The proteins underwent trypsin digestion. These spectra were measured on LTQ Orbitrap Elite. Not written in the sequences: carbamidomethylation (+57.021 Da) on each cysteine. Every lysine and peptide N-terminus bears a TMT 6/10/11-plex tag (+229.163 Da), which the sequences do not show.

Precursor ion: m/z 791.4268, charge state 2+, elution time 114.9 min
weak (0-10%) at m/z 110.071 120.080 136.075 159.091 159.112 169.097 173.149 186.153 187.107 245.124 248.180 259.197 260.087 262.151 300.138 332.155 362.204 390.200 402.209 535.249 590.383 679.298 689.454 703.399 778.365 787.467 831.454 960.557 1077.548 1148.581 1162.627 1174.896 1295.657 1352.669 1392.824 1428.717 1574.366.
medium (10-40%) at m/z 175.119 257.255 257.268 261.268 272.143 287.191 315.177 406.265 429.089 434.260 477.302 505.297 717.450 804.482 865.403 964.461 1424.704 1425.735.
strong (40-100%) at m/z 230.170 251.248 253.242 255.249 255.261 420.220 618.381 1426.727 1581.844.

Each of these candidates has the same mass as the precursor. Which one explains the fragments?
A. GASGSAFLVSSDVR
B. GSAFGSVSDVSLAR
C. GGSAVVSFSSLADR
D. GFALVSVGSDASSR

GFALVSVGSDASSR, candidate D.

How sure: very strong, 99%
Annotated peaks:
immonium F: 120.080
y1: 175.119
cleaved tag: 230.170
y2-17: 245.124
a1: 259.197
int(GSD): 260.087
y2: 262.151
b1: 287.191
y3-17: 332.155
y4-18: 402.209
a2: 406.265
y4: 420.220
b2: 434.260
a3: 477.302
b3: 505.297
y5: 535.249
a4: 590.383
b4: 618.381
y7: 679.298
a5: 689.454
b5: 717.450
y8: 778.365
b6: 804.482
y9: 865.403
y10: 964.461
y11: 1077.548
y12: 1148.581
b10: 1162.627
y13: 1295.657
parent: 1581.844